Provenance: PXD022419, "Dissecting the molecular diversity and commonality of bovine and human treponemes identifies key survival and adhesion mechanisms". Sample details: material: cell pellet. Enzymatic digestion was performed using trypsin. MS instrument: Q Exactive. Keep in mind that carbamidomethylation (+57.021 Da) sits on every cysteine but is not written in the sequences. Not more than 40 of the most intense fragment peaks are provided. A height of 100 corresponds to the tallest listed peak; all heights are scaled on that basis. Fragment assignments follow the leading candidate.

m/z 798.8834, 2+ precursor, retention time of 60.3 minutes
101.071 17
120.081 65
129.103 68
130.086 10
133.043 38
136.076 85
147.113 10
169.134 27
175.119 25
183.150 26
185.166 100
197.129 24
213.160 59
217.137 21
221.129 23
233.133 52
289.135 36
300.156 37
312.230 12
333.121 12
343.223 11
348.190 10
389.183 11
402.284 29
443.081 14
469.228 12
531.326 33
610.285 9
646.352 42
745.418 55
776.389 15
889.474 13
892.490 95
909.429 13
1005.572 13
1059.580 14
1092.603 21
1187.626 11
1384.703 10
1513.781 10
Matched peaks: 101.071 immonium Q | 120.081 immonium F | 129.103 y1-H2O | 130.086 y1-NH3 | 147.113 y1 | 197.129 b2-CH4SO | 233.133 a2 | 348.190 y3 | 389.183 b3 | 610.285 y5 | 776.389 y7-H2O | 909.429 y8
Likeliest peptide: M[Oxidation]LQEAVDALFDNSK (90%)
Elemental formula: C68H109N17O25S | Error: +1.3 ppm | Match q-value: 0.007 | Precursor neutral mass: 1595.752 Da | Order not shown by the fragments: M1-Q3, E4-V6, D7-L9, F10-D11, N12-S13